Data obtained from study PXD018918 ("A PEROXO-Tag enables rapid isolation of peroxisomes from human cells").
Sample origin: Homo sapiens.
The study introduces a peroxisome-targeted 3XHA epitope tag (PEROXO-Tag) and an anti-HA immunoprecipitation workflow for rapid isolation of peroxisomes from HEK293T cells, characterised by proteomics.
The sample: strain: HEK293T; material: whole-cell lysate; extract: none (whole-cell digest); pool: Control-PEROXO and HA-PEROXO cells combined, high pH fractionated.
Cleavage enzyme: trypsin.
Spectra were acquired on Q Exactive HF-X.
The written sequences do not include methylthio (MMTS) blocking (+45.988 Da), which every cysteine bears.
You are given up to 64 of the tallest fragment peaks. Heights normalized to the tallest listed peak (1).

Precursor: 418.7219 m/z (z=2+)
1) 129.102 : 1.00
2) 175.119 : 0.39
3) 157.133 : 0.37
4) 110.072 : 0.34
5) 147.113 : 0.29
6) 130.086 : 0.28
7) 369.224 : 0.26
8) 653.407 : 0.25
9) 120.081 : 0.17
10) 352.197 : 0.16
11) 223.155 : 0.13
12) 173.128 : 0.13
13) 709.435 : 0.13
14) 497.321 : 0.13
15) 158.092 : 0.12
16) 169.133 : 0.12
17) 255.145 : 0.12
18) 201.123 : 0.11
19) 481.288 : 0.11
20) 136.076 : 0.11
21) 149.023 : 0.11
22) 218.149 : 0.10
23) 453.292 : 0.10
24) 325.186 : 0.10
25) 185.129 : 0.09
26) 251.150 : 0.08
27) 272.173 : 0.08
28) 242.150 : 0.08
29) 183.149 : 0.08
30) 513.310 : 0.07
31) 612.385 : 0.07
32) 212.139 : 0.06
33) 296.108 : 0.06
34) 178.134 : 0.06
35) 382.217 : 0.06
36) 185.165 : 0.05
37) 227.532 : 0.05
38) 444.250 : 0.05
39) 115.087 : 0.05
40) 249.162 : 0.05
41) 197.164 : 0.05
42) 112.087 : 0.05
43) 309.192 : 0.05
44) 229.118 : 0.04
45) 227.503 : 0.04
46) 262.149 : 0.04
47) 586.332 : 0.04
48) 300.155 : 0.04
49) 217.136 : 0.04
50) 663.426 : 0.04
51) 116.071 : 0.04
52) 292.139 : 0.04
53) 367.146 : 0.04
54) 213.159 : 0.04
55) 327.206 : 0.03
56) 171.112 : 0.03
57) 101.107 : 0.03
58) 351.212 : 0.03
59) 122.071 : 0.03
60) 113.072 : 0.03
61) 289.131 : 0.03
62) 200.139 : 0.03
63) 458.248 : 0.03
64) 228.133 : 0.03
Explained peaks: 147.113 (y1 +K), 296.108 (y2 +C), 367.146 (y3 +A), 129.102 (y1-18), 130.086 (y1-17), 289.131 (y5-18^2), 101.107 (a1)
Peptide call: KIVEACK
Certainty: 85%
Modifications: only the fixed ones
Calculated mass: 835.4296 Da
Error: -0.4 ppm
Explained intensity: 25%
Cleavages seen: 3 of 6
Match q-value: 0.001
Protein's organism: Homo sapiens
Residues the ladder does not order: K1-E4